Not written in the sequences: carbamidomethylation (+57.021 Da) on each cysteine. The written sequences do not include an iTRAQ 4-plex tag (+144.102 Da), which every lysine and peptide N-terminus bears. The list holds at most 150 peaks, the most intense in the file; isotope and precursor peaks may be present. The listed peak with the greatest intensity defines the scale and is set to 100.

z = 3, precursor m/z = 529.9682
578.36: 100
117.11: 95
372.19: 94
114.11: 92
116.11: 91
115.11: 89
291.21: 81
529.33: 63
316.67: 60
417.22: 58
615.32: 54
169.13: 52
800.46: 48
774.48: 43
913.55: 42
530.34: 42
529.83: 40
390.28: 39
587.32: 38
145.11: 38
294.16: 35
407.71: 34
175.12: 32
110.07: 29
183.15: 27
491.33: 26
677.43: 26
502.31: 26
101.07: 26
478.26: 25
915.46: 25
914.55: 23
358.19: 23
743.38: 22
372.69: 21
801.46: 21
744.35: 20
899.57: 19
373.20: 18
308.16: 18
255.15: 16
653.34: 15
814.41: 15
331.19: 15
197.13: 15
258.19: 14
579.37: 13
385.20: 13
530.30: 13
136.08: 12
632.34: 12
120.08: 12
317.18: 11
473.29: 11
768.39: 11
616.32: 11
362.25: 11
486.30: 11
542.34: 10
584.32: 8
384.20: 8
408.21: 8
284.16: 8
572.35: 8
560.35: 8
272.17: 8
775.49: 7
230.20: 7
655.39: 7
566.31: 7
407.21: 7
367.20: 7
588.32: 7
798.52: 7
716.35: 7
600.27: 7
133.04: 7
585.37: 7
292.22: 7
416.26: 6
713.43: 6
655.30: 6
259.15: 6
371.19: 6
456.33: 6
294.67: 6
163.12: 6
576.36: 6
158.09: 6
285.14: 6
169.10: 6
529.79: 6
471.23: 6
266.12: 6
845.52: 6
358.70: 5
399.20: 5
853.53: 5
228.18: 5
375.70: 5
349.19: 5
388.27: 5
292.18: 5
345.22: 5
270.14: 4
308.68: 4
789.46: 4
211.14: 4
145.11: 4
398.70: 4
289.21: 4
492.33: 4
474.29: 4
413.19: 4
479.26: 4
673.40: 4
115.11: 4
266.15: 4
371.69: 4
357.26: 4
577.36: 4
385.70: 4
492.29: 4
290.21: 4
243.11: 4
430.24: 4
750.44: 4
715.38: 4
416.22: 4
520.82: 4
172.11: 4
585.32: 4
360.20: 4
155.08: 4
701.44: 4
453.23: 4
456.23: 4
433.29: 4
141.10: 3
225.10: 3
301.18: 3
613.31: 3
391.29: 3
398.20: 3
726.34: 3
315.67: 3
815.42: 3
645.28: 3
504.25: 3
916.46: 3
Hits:
  WFHQAPVSTVK (0.99)
Elemental formula: C70[13C]6H114N18[15N]2O17
Theoretical neutral mass: 1586.8813 Da
Error: +0.9 ppm
Explained intensity: 55%
Bond coverage: 10 of 10
Source protein: Epididymal secretory glutathione peroxidase (Gpx5, P21765)
Location: 198-208
Organism: Mus musculus
Neutral mass: 1586.883 Da
Order taken from the database: none
Fragment ions:
291.21 y1
390.28 y2
491.33 y3
578.36 y4
677.43 y5
774.48 y6
845.52 y7
331.19 b1
478.26 b2
615.32 b3
308.16 b3^2
743.38 b4
372.19 b4^2
814.41 b5
407.71 b5^2
456.23 b6^2
560.35 y4-18
726.34 b4-17
398.70 b5-18^2
399.20 b5-17^2
587.32 a3
715.38 a4
141.10 AP-28 internal
169.10 AP internal
169.13 PV-28 internal
197.13 PV internal
266.12 HQ internal
266.15 PVS-18 internal
284.16 PVS internal
285.14 FH internal
413.19 FHQ internal
101.07 imm Q
110.07 imm H
120.08 imm F
145.11 tag ion
114.11 tag reporter
115.11 tag reporter
115.11 tag reporter
116.11 tag reporter
117.11 tag reporter
292.22 y1 13C
372.69 b4^2 13C
373.20 b4^2 13C2
391.29 y2 13C
408.21 b5^2 13C
479.26 b2 13C
492.33 y3 13C
579.37 y4 13C
588.32 a3 13C
616.32 b3 13C
775.49 y6 13C
815.42 b5 13C

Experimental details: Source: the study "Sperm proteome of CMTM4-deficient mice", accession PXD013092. Species: Mus musculus. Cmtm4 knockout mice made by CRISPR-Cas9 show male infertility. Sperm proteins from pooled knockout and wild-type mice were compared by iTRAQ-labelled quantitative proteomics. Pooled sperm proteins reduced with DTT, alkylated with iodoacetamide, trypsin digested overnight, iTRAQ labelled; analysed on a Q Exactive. Sample conditions: material: sperm; itraq mix: Cmtm4 knockout and wild type. For digestion, trypsin was used. The spectra were recorded on Q Exactive.